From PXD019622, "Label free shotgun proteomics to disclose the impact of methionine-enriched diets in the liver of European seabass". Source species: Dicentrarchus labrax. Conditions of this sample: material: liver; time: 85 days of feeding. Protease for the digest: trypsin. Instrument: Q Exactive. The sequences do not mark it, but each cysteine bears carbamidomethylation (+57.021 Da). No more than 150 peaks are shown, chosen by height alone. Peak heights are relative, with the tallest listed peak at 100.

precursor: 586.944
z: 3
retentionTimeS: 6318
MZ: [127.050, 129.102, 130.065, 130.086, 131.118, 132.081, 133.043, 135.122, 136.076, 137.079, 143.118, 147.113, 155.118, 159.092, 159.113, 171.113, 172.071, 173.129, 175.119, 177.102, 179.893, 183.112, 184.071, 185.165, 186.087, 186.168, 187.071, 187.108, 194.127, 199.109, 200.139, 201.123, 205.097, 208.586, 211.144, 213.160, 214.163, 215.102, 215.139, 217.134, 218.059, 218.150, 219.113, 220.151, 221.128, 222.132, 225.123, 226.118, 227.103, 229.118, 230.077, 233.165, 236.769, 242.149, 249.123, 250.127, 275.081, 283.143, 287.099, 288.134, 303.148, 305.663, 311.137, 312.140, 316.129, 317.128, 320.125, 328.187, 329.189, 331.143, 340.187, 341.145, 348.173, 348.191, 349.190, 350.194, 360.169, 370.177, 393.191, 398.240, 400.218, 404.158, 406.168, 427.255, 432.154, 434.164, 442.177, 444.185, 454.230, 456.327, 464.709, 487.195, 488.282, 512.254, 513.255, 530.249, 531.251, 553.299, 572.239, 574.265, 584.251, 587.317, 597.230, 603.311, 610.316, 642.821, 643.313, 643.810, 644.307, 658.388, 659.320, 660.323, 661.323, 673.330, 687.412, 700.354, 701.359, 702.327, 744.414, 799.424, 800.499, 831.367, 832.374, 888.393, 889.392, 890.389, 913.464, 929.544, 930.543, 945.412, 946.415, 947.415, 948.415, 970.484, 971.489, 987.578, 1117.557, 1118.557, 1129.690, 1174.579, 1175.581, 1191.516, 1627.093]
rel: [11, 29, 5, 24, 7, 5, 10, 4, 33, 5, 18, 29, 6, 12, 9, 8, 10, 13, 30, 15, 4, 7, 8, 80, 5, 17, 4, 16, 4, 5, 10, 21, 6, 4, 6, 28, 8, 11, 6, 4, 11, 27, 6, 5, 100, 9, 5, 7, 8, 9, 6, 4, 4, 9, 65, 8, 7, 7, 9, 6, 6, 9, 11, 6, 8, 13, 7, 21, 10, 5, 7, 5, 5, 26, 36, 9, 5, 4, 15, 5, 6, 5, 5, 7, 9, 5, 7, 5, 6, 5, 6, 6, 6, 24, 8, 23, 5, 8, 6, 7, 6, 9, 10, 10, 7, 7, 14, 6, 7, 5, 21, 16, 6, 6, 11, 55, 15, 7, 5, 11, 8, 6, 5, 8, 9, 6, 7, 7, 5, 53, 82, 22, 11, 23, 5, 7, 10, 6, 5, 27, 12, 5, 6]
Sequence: VLDVGCGIGGGDFYMAK (confidence 99%)
Modified residues: only the fixed ones
Formula: C77H119N19O24S2
Theoretical neutral mass: 1757.8117 Da
Source protein: phosphoethanolamine N-methyltransferase (pmt, A0A8C4GPJ6)
Location: 283-299
Species: Dicentrarchus labrax
Measured neutral mass: 1757.810 Da
Order not shown by the fragments: V1-L2, G5-C6, G7-I8, G11-D12
Fragment assignments: {"129.102": "y1-H2O", "130.086": "y1-NH3", "133.043": "immonium C(cam)", "136.076": "immonium Y", "137.079": "immonium Y iso1", "147.113": "y1", "172.071": "int. GGG", "185.165": "a2", "186.168": "a2 iso1", "200.139": "y2-H2O", "201.123": "y2-NH3", "213.160": "b2", "214.163": "b2 iso1", "218.150": "y2", "230.077": "int. GGD", "275.081": "int. GCG", "287.099": "int. GGGD", "317.128": "int. VGC", "320.125": "int. GDF", "328.187": "b3", "329.189": "b3 iso1", "331.143": "int. CGI", "349.190": "y3", "350.194": "y3 iso1", "427.255": "b4", "432.154": "int. DVGC", "442.177": "int. FYM", "512.254": "y4", "513.255": "y4 iso1", "644.307": "b6", "659.320": "y5", "660.323": "y5 iso1", "661.323": "y5 iso2", "831.367": "y7", "832.374": "y7 iso1", "888.393": "y8", "889.392": "y8 iso1", "890.389": "y8 iso2", "945.412": "y9"}